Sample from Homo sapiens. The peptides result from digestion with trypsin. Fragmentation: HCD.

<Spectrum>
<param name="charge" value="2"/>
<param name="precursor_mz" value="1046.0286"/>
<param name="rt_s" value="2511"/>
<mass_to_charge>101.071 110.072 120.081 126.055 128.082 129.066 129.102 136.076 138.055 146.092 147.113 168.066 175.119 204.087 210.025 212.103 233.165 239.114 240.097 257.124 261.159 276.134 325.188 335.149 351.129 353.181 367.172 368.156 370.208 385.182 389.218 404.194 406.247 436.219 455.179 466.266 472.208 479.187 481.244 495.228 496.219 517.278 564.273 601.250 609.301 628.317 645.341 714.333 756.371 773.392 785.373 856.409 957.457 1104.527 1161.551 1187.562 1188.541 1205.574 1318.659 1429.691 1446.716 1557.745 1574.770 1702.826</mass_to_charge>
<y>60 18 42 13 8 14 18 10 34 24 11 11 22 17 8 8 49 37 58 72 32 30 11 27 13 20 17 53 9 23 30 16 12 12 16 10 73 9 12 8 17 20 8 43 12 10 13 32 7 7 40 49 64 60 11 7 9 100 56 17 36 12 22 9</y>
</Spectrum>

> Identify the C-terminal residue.
R (arginine).

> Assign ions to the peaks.
y1 +R 175.119, y2 +C(cam) 335.149, y3 +H 472.208, y4 +E 601.250, y5 +L 714.333, y6 +A 785.373, y7 +A 856.409, y8 +T 957.457, y9 +F 1104.527, y10 +T 1205.574, y11 +L 1318.659, y12 +Q 1446.716, y13 +Q 1574.770, y14 +Q 1702.826, b2 +LF 261.159, b3 +Q 389.218, b4 +Q 517.278, b5 +Q 645.341, b6 +Q 773.392, y3-NH3 455.179, y10-H2O 1187.562, y10-NH3 1188.541, y12-NH3 1429.691, y13-NH3 1557.745, b6-NH3 756.371, a2 233.165, int. QQ 257.124, int. FQ 276.134, int. QQL 370.208, int. QQQ 385.182, int. FQQ 404.194, immonium Q 101.071, immonium H 110.072, immonium F 120.081

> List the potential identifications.
- LFQQQQLTFTAALEHC(cam)R (prob. 0.99)

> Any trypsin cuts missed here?
Zero missed sites.

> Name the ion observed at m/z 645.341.
That peak, m/z 645.341, is b5: the first 5 residues (LFQQQ), charge 1+.

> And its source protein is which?
Sperm acrosome-associated protein 9 (SPACA9, Q96E40), residues 17 to 33.